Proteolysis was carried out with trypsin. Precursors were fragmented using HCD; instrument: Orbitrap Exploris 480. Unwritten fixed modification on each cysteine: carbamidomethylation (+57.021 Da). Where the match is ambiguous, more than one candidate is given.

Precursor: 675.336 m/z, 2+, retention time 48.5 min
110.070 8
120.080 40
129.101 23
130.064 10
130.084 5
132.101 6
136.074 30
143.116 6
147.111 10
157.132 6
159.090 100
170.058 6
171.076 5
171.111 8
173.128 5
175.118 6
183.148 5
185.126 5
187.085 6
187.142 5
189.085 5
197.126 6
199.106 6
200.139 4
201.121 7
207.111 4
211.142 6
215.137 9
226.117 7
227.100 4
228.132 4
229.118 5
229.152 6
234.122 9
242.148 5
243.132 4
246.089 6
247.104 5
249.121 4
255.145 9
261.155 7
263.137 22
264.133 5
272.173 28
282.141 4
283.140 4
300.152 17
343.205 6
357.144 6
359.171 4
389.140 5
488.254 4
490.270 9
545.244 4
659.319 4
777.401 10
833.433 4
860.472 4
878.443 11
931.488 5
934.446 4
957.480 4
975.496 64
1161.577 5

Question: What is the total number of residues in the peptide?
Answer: A total of 11 residues.

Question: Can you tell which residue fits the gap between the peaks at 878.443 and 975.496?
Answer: The spacing comes out at 97.053. That corresponds to proline (P), residue mass 97.053.

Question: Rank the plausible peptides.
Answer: STWPTTWFAPR 99%

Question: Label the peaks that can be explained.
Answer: y1 = 175.118; y2 = 272.173; y3 = 343.205; y4 = 490.270; y6 = 777.401; y7 = 878.443; y8 = 975.496; y8^2+ = 488.254; y9 = 1161.577; b2 = 189.085; y2-NH3 = 255.145; y5-NH3 = 659.319; y8-H2O = 957.480; b2-H2O = 171.076; int PT-CO = 171.111; int PT = 199.106; int PTT-H2O = 282.141; int PTT = 300.152; immonium F = 120.080; immonium W = 159.090

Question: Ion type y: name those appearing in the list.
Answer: y1, y2, y3, y4, y6, y7, y8 and y9.